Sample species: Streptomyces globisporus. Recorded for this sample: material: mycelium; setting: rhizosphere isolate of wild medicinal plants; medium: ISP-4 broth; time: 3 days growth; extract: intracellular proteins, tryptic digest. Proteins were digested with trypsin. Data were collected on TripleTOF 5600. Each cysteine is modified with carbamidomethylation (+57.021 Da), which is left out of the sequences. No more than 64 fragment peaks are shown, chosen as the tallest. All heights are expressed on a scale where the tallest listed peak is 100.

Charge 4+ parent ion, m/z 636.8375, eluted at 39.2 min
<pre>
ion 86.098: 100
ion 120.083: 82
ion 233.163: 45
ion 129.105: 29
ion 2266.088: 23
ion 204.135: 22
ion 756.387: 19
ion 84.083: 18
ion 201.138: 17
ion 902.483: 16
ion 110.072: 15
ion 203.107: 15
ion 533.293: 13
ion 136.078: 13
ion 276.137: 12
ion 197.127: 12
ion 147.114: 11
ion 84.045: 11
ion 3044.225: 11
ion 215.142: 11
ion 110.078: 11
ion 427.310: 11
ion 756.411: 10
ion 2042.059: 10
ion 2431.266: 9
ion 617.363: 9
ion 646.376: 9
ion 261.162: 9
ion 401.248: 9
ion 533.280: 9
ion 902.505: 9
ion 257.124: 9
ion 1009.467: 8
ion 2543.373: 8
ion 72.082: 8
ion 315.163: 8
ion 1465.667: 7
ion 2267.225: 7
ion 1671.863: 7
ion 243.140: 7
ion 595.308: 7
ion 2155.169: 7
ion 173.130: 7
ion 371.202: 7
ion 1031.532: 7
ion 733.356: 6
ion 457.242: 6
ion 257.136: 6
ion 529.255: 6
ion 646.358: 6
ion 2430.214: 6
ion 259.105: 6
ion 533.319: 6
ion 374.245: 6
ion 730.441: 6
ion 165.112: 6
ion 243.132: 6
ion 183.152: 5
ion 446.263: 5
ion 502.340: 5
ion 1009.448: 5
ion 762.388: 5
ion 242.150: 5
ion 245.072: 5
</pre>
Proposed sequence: LFQLELEHFEKVEGAQLSLEGK
Reliability: 0.90
Not ruled out: none
Modified residues: none
Molecular formula: C116H182N28O36
Precursor error: -2.5 ppm
Matched intensity: 51%
Backbone bonds with an ion: 10 of 21
Protein: Proteasome subunit beta (prcB, A0A927BNU2)
Location: 111-132
Species: Streptomyces globisporus
Measured neutral mass: 2543.321 Da
Stretches of unproven order: Q3-E7, H8-V12, G14-Q16, L19-E20
Assignments: 147.11 = y1+ +K | 204.14 = y2+ +G | 446.26 = y4+ +LE | 533.29 = y5+ +S | 646.38 = y6+ +L | 902.51 = y9+ +GAQ | 1031.53 = y10+ +E | 1671.86 = y15+ | 2431.27 = y21+ | 261.16 = b2+ +LF | 315.16 = y3-H2O+ | 756.41 = y7-H2O+ | 371.20 = b3-H2O+ | 233.16 = a2+ | 242.15 = internal-QL | 257.12 = internal-GAQ | 276.14 = internal-FQ | 72.08 = Imm-V | 84.05 = Imm-E-H2O | 86.10 = Imm-L/I | 110.07 = Imm-H | 120.08 = Imm-F